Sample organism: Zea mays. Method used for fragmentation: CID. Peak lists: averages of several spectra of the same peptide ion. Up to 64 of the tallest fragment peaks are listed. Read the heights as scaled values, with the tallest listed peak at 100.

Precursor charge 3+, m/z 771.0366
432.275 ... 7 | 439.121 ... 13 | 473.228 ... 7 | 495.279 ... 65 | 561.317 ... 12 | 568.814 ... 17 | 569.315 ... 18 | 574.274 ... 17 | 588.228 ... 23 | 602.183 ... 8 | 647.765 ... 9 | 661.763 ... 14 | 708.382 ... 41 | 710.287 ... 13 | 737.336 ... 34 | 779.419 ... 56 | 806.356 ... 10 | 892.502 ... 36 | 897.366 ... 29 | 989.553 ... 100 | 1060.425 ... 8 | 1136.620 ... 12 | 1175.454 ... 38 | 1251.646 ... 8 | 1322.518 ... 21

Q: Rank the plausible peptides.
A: {"KNETTYC(cam)YDFPLAFETALK": "almost certain, 99%"}

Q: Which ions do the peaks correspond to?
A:
* 989.553 = y9
* 495.279 = y9²⁺
* 779.419 = y7
* 708.382 = y6
* 1175.454 = b9
* 892.502 = y8
* 737.336 = b6
* 897.366 = b7
* 588.228 = b9²⁺
* 1322.518 = b10
* 569.315 = y10²⁺ 13C
* 568.814 = y10²⁺
* 574.274 = b5
* 661.763 = b10²⁺
* 439.121 = internal C(cam)YD
* 710.287 = b11²⁺
* 561.317 = y5
* 1136.620 = y10
* 602.183 = internal YC(cam)YD
* 1060.425 = b8
* 1251.646 = y11
* 473.228 = b4
* 432.275 = y4

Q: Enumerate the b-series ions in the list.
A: b4, b5, b6, b7, b8, b9, b10 and b11.

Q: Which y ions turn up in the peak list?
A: y4, y5, y6, y7, y8, y9, y10 and y11.